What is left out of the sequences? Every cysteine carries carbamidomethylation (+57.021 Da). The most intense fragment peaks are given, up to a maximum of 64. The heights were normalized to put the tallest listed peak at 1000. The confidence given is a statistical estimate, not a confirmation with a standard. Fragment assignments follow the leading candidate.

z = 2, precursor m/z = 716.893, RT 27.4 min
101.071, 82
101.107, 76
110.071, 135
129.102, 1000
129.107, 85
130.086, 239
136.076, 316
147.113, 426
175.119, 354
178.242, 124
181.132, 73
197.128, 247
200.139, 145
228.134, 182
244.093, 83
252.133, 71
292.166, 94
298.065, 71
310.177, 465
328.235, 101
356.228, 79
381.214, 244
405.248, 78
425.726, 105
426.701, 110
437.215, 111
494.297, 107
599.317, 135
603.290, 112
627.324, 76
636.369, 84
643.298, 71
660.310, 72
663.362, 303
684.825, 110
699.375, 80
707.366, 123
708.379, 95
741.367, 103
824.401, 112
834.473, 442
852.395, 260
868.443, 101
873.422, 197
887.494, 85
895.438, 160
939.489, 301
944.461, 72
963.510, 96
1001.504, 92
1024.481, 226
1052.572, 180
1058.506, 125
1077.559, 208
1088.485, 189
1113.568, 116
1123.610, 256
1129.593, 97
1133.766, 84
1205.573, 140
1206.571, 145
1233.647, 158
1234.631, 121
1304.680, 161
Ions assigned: nothing assigned
Putative peptide: no reliable match
Observed mass: 1431.771 Da

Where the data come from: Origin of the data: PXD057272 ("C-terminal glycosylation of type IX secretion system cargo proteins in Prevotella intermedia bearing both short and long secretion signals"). The sample analysed here came from Prevotella intermedia ATCC 25611 = DSM 20706. The sample: strain: ATCC 25611; medium: brain-heart infusion and tryptic soy broth with hemin, vitamin K and cysteine; time: 24 h growth. Digestion: trypsin. Data acquired on Orbitrap Fusion Lumos.